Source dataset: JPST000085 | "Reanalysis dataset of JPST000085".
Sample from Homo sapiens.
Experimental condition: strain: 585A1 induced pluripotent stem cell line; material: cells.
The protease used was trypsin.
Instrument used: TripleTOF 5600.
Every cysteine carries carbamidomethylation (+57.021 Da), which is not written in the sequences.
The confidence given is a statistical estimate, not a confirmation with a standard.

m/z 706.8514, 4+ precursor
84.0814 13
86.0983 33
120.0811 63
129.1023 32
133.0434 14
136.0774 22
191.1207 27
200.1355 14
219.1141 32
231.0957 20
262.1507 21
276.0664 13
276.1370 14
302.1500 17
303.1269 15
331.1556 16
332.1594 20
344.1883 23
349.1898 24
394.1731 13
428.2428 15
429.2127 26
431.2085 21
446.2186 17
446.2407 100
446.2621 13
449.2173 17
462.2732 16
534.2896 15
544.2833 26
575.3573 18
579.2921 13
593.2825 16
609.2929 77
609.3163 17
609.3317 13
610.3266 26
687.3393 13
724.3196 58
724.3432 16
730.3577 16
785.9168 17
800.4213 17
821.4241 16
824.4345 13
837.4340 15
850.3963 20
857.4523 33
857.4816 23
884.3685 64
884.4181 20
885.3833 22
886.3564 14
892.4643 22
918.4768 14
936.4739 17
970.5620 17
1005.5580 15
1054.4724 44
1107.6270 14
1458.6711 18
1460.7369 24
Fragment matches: 84.0814 K-NH3 immonium; 86.0983 L/I immonium; 120.0811 F immonium; 133.0434 C(cam) immonium; 136.0774 Y immonium; 191.1207 a2; 219.1141 b2; 262.1507 y2; 276.0664 int CD; 276.1370 int FQ; 302.1500 b3-H2O; 332.1594 y3-NH3; 349.1898 y3; 429.2127 y4-NH3; 431.2085 int ACAK; 446.2407 y4; 462.2732 int PPPLG; 544.2833 b5-H2O; 575.3573 int PPPLGL; 609.2929 y5; 724.3196 y6; 837.4340 b7; 884.3685 y7; 918.4768 b8-H2O; 936.4739 b8; 1054.4724 y9
Ranking:
1. AFTELFQVACAKPPPLGLCDYPSSR - good
PTMs: only the fixed ones
Molecular formula: C127H194N32O37S2
Explained intensity: 56%
Cleavages seen: 10 of 24
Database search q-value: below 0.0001
Protein: Tubulin--tyrosine ligase-like protein 12 (TTLL12, Q14166)
Location: 554-578
Taxon: Homo sapiens
Observed mass: 2823.376 Da
Order not shown by the fragments: A1-F2, T3-Q7, A9-L16, G17-L18, S24-R25